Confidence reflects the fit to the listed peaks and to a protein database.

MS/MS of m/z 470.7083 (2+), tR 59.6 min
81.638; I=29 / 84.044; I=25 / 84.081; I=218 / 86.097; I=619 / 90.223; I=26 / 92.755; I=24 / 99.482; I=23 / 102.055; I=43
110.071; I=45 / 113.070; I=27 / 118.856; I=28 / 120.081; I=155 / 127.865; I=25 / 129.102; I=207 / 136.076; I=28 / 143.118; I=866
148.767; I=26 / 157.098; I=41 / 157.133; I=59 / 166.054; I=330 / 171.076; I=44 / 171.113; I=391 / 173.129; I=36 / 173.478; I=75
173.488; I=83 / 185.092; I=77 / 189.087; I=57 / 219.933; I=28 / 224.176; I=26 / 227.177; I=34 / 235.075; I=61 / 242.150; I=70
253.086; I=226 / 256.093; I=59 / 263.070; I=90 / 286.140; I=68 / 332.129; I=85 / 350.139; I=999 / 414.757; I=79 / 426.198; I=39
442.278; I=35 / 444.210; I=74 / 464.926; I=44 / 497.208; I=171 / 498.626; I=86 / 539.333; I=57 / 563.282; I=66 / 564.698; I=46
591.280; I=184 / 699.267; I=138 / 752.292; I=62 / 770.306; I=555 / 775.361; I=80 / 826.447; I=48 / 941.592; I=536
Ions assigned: 166.054: y1 +M(+15.99) | 253.086: y2 +S | 350.139: y3 +P | 497.208: y4 +F | 699.267: y6 +SD | 770.306: y7 +A | 171.113: b2 +GI | 242.150: b3 +A | 444.210: b5 +SD | 591.280: b6 +F | 775.361: b8 +PS | 102.055: y1-CH4SO | 189.087: y2-CH4SO | 235.075: y2-H2O | 286.140: y3-CH4SO | 332.129: y3-H2O | 752.292: y7-H2O | 426.198: b5-H2O | 143.118: a2 | 563.282: a6 | 157.098: internal PS-CO | 185.092: internal PS | 86.097: imm. L/I | 120.081: imm. F
Rank 1: GIASDFPSM(+15.99) (near certain, 99%)
Formula: C40H61N9O15S; Precursor mass error: +1.3 ppm; Matched intensity: 71%; Cleavages seen: 6 of 8; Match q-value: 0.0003; Protein: Meiosis regulator and mRNA stability factor 1 (MARF1, Q9Y4F3); Protein positions: 171-179; Precursor neutral mass: 939.402 Da

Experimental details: The origin of the sample is Homo sapiens. Sample details: run type: fraction series; strain: SK-N-MC expressing HLA-A*02:01; material: cells; health: Ewing sarcoma; treatment: untreated; extract: HLA class I peptides (bb7.2 immunoprecipitation); fraction: 3. No protease step here; the peptides were measured undigested. Run on Orbitrap Fusion.